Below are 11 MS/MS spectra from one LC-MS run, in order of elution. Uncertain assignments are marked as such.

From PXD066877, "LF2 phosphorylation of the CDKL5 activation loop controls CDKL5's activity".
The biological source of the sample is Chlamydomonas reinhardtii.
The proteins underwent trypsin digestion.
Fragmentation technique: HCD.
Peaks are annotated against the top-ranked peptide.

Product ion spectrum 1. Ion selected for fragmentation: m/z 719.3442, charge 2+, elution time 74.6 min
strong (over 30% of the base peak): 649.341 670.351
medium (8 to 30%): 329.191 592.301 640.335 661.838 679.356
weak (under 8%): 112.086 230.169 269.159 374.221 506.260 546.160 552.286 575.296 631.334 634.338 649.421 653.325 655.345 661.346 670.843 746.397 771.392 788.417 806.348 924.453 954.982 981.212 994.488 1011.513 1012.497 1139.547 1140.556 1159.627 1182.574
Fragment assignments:
immonium R-NH3: 112.086
tag ion: 230.169
y(3): 329.191
b(2): 374.221
b(10)-H3PO4++: 506.260
y(6)-H3PO4: 552.286
b(5): 575.296
p-H3PO4++: 670.351
b(7)-NH3: 771.392
b(7): 788.417
b(10)-H3PO4: 1011.513
Top candidate: (tmt)-GSSGGGRPGS(ph)PGR, probability 90%
Modifications: a TMT 6/10/11-plex tag on the N-terminus and phosphorylation on S10 | Molecular formula: C51[13C]4H94N20[15N]O22P | Error: +1.0 ppm | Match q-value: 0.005

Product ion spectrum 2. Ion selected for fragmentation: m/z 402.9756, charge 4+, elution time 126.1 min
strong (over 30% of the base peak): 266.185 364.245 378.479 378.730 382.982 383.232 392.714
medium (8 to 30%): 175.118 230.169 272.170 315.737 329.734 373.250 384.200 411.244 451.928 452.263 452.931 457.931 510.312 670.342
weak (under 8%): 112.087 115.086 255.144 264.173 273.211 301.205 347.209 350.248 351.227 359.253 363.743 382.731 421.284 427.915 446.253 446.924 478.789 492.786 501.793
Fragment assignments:
immonium R-NH3: 112.087
y(1): 175.118
tag ion: 230.169
y(2)-NH3: 255.144
y(4)++: 264.173
y(2): 272.170
a(1): 273.211
b(1): 301.205
b(2)++: 329.734
b(3)-H3PO4++: 364.245
p-H3PO4++++: 378.479
p-H3PO4++++ 13C: 378.730
y(6)-NH3++: 384.200
y(6)++: 392.714
y(3)-NH3: 411.244
b(5)-H3PO4++: 492.786
y(4)-NH3: 510.312
y(5)-NH3: 670.342
Top candidate: (tmt)-AK(tmt)S(ph)PC(cam)VRPR, probability 99%
Modifications: a TMT 6/10/11-plex tag on the N-terminus, a TMT 6/10/11-plex tag on K2, phosphorylation on S3 and carbamidomethylation on C5 | Molecular formula: C60[13C]8H120N19[15N]2O19PS | Error: -0.2 ppm | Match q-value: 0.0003

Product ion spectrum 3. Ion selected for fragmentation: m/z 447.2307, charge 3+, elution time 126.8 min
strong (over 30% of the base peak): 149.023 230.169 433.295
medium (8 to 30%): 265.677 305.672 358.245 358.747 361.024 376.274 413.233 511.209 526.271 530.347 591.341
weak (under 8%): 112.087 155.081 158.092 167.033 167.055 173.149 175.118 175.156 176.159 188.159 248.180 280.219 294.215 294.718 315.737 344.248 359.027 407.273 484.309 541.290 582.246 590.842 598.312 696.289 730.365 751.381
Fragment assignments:
tag ion: 230.169
y(3)++: 265.677
y(1): 376.274
b(2)-H3PO4: 413.233
y(2): 433.295
b(2): 511.209
y(3): 530.347
b(4)-H3PO4: 541.290
b(3): 582.246
b(5)-H3PO4: 598.312
b(5): 696.289
Top candidate: (tmt)-S(ph)NAGGNPGK(tmt), probability 99%
Modifications: a TMT 6/10/11-plex tag on the N-terminus, phosphorylation on S1 and a TMT 6/10/11-plex tag on K9 | Molecular formula: C47[13C]8H93N14[15N]2O20P | Error: +0.3 ppm | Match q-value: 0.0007

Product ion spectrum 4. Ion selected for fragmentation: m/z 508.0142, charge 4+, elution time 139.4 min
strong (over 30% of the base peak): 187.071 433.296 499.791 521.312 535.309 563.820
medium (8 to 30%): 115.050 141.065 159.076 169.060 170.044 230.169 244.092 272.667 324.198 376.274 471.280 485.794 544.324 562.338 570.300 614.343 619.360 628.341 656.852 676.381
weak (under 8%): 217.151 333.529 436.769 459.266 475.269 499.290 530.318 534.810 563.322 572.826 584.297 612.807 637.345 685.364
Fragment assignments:
internal GG: 115.050
internal GE-CO: 159.076
internal GE-H2O: 169.060
internal GE: 187.071
y(2)++: 217.151
tag ion: 230.169
internal GEG: 244.092
y(3)-H2O++: 272.667
y(1): 376.274
y(2): 433.296
b(6)++: 436.769
b(7)-H3PO4++: 471.280
b(8)-H3PO4++: 499.791
b(9)-H3PO4++: 535.309
y(3)-H2O: 544.324
y(3): 562.338
b(10)-H3PO4++: 563.820
b(9)++: 584.297
b(10)++: 612.807
y(4): 619.360
b(11)-H3PO4++: 628.341
b(12)-H3PO4++: 656.852
y(5): 676.381
b(13)-H3PO4++: 685.364
Top candidate: (tmt)-K(tmt)GGGGGS(ph)GAGEGGEGK(tmt), probability 99%
Modifications: a TMT 6/10/11-plex tag on the N-terminus, a TMT 6/10/11-plex tag on K1, phosphorylation on S7 and a TMT 6/10/11-plex tag on K16 | Molecular formula: C72[13C]12H141N21[15N]3O31P | Error: +1.5 ppm | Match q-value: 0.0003

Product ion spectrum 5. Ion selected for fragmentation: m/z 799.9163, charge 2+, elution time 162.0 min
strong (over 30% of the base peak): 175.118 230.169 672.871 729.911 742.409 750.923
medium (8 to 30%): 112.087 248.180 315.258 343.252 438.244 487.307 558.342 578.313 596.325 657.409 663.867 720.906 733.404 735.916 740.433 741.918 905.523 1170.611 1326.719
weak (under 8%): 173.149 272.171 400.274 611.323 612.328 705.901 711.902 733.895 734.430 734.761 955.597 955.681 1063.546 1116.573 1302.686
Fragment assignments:
immonium R-NH3: 112.087
y(1): 175.118
tag ion: 230.169
a(1): 315.258
b(1): 343.252
b(2): 400.274
b(3): 487.307
b(4): 558.342
b(5): 657.409
b(12)-H3PO4++: 663.867
p-H3PO4++: 750.923
b(12)-H3PO4: 1326.719
Top candidate: (tmt)-LGSAVGSSS(ph)VNRR, probability 35%; else (tmt)-LGSAVGS(ph)SSVNRR, probability 35%; else (tmt)-LGSAVGSS(ph)SVNRR, probability 25%
These differ only in where the modification sits.

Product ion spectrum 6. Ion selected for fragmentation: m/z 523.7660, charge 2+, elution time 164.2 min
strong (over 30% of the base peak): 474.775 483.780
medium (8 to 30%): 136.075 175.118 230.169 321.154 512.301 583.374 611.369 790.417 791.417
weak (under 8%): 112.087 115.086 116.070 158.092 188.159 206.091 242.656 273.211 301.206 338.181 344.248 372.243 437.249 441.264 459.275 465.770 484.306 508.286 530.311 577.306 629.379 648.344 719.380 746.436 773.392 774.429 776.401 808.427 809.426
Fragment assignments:
immonium R-NH3: 112.087
immonium Y: 136.075
y(1)-NH3: 158.092
y(1): 175.118
tag ion: 230.169
a(1): 273.211
b(1): 301.206
y(2)-NH3: 321.154
y(2): 338.181
a(2): 344.248
b(2): 372.243
y(3): 437.249
b(3)-H3PO4: 441.264
p-H3PO4++: 474.775
y(4): 508.286
b(4)-H3PO4: 512.301
y(5)-H3PO4: 577.306
b(5)-H3PO4: 611.369
y(6)-H3PO4: 648.344
b(6)-H3PO4: 774.429
Top candidate: (tmt)-AAS(ph)AVYR, probability 99%
Modifications: a TMT 6/10/11-plex tag on the N-terminus and phosphorylation on S3 | Molecular formula: C40[13C]4H73N11[15N]O15P | Error: +1.3 ppm | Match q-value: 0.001

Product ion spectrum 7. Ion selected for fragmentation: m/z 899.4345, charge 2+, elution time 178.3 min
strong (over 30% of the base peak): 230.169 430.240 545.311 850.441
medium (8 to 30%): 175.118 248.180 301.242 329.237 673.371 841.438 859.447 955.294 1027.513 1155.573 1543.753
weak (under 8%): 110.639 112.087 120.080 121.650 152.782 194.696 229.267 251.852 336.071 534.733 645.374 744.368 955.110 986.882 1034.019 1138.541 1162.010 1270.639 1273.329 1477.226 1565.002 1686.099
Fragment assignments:
immonium R-NH3: 112.087
y(1): 175.118
tag ion: 230.169
a(1): 301.242
b(1): 329.237
y(4): 430.240
b(3): 545.311
a(4): 645.374
b(4): 673.371
p-H3PO4++: 850.441
b(8)-H2O: 1027.513
y(12)-H3PO4: 1155.573
b(11)-H3PO4: 1270.639
Top candidate: (tmt)-VTDQPSTSGVS(ph)PSAR, probability 90%
Modifications: a TMT 6/10/11-plex tag on the N-terminus and phosphorylation on S11 | Molecular formula: C68[13C]4H122N20[15N]O30P | Error: +2.0 ppm

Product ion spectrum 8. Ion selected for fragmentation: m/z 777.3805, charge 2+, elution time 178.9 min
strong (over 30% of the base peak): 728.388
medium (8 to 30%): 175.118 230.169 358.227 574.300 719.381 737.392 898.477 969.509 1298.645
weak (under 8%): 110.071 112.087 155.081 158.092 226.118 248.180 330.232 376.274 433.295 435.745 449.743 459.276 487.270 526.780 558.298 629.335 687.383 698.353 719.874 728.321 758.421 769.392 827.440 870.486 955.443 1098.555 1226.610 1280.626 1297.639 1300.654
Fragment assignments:
immonium R-NH3: 112.087
internal PG: 155.081
y(1)-NH3: 158.092
y(1): 175.118
internal APG: 226.118
tag ion: 230.169
a(1): 330.232
b(1): 358.227
a(2): 459.276
b(2): 487.270
y(6): 558.298
b(3): 574.300
y(7): 629.335
b(4): 687.383
y(8)-H3PO4: 698.353
p-H3PO4++: 728.388
b(5): 758.421
y(9)-H3PO4: 769.392
b(6)-H3PO4: 827.440
b(7)-H3PO4: 898.477
y(11)-H3PO4: 969.509
y(12)-H3PO4: 1098.555
Top candidate: (tmt)-QESLAS(ph)APGAASR, probability 99%
Modifications: a TMT 6/10/11-plex tag on the N-terminus and phosphorylation on S6 | Molecular formula: C58[13C]4H106N18[15N]O25P | Error: +1.0 ppm | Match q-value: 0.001

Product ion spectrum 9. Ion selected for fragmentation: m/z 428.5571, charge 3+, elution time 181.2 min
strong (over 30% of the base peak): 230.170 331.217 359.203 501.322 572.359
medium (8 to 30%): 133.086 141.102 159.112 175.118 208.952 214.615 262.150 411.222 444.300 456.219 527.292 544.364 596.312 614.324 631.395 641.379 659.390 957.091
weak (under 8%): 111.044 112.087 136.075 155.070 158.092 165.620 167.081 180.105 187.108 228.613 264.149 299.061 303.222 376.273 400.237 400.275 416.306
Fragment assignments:
immonium R-NH3: 112.087
y(1)-NH3: 158.092
internal SV-CO: 159.112
y(1): 175.118
y(3)++: 180.105
internal SV: 187.108
y(4)-H3PO4++: 214.615
tag ion: 230.170
y(2): 262.150
y(5)-H3PO4++: 264.149
a(1): 303.222
b(1): 331.217
y(3): 359.203
a(2): 416.306
b(2): 444.300
b(3): 501.322
y(5)-H3PO4: 527.292
a(4): 544.364
b(4): 572.359
y(6)-H3PO4: 614.324
a(5): 631.395
b(5)-H2O: 641.379
b(5): 659.390
Top candidate: (tmt)-TLGASVS(ph)PSR, probability 99%
Modifications: a TMT 6/10/11-plex tag on the N-terminus and phosphorylation on S7 | Molecular formula: C48[13C]4H92N14[15N]O20P | Error: +0.7 ppm

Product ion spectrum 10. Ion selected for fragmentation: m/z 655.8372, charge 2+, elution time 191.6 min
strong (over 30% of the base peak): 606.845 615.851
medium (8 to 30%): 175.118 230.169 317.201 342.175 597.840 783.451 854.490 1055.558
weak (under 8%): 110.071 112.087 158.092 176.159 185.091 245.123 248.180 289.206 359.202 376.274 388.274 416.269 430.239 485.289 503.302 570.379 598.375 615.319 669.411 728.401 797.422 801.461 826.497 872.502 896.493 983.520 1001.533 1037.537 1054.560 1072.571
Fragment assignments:
immonium R-NH3: 112.087
y(1)-NH3: 158.092
y(1): 175.118
internal PS: 185.091
tag ion: 230.169
y(2)-NH3: 245.123
a(1): 289.206
b(1): 317.201
y(3)-NH3: 342.175
y(3): 359.202
a(2): 388.274
b(2): 416.269
y(4): 430.239
b(3)-H3PO4: 485.289
b(4)-H3PO4: 598.375
p-H3PO4++: 606.845
y(6): 615.319
b(5)-H3PO4: 669.411
y(7): 728.401
b(6)-H3PO4: 783.451
y(8)-H3PO4: 797.422
b(7)-H3PO4: 854.490
y(9)-H3PO4: 896.493
Top candidate: (tmt)-SVS(ph)LANAPSR, probability 99%
Modifications: a TMT 6/10/11-plex tag on the N-terminus and phosphorylation on S3 | Molecular formula: C49[13C]4H93N15[15N]O20P | Error: +0.3 ppm | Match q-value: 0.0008

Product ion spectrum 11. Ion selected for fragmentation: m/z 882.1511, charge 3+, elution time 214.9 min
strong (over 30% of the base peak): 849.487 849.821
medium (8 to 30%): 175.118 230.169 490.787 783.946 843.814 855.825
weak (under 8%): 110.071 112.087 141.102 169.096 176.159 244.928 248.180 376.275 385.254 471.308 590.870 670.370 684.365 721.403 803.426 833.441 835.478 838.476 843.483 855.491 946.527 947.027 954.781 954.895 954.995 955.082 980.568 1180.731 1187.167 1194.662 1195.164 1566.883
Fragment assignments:
immonium R-NH3: 112.087
y(1): 175.118
tag ion: 230.169
y(3): 385.254
y(6)++: 471.308
b(7)-H3PO4++: 490.787
y(9)++: 590.870
y(15)++: 783.946
b(16)-H3PO4++: 803.426
p-H3PO4+++: 849.487
p-H3PO4+++ 13C: 849.821
y(18)++: 946.527
y(18)++ 13C: 947.027
b(7)-H3PO4: 980.568
y(9): 1180.731
y(15): 1566.883
Top candidate: (tmt)-T(ph)VSRPLDGGGAGSPAAAQK(tmt)PLR, probability 55%; else (tmt)-TVS(ph)RPLDGGGAGSPAAAQK(tmt)PLR, probability 35%
These differ only in where the modification sits.